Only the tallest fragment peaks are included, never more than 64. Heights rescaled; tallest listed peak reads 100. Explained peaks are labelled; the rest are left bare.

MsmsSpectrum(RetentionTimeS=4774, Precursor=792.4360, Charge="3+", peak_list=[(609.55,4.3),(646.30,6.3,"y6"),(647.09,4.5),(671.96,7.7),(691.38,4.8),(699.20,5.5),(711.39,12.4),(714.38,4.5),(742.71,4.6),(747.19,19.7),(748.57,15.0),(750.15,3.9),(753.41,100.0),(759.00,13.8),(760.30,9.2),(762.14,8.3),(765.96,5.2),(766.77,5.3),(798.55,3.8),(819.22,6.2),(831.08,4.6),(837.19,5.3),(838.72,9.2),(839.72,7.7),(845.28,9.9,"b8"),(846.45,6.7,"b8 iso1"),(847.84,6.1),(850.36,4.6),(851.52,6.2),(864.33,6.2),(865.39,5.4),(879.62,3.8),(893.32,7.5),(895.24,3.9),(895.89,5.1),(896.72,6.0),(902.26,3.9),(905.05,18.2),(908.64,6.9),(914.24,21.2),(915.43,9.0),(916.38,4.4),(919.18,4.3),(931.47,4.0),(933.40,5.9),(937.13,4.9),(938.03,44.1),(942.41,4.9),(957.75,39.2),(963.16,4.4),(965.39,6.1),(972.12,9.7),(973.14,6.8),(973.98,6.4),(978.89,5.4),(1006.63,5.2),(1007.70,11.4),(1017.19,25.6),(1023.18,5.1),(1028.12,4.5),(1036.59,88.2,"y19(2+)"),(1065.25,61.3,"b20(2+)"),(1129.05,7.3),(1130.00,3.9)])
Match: ESSKNADLKRLSKSNASIAEVK, 0.85
Precursor error: +1.9 ppm
Matched intensity: 23%

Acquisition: Biological source: Schizosaccharomyces pombe OY26. Recorded for this sample: strain: oy26; material: whole cell lysate; extract: in-gel digest with AspN. Digestion protease: Asp-N. Spectra were acquired by CID fragmentation; the instrument was LTQ Orbitrap Elite. Fragment masses are of low resolution, good to about 0.5 m/z.